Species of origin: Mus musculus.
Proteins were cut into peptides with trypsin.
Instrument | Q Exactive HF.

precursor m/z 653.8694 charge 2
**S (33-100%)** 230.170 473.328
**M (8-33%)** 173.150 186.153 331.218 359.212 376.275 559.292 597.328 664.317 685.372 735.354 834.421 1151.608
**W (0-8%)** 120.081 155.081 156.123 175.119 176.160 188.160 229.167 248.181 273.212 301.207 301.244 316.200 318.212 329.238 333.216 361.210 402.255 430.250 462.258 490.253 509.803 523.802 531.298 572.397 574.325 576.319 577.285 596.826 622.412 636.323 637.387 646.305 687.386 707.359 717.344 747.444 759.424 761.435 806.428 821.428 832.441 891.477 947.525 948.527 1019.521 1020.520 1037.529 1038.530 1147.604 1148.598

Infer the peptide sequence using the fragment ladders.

Precursor (2+) at m/z 653.8694: neutral mass 1305.724 Da.

From a start of water plus a proton (19.018), the y ions read from the C-terminal end:
y1 376.275: +357.257 = K(+229.16)
y2 473.328: +97.053 = P
y3 572.397: +99.069 = V
From: last y ion; to: whole peptide (MH+); difference: 734.33 = a gap of unknown composition

b ions read from the N-terminal end; the starting point is a proton (1.007):
b1 361.210: +360.203 = M with the terminal +229.16
b2 490.253: +129.043 = E
b3 577.285: +87.032 = S
b4 664.317: +87.032 = S
b5 735.354: +71.037 = A
b6 834.421: +99.067 = V
Gap from the last b ion to MH+ - H2O: 454.30 = a mass that would fit K(+229.16) + P

The sequence assigned to this spectrum is [TMT6plex]-MESSAVPK[TMT6plex], and its computed mass is 1305.737 Da.

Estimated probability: 90%
Peak annotations: whole tag = 230.170, a1 = 333.216, b1 = 361.210, y1 = 376.275, a2 = 462.258, y2 = 473.328, b2 = 490.253, y3 = 572.397, b3 = 577.285, a4 = 636.323, b4-18 = 646.305, b4 = 664.317, a5 = 707.359, b5-18 = 717.344, b5 = 735.354, a6 = 806.428, b6 = 834.421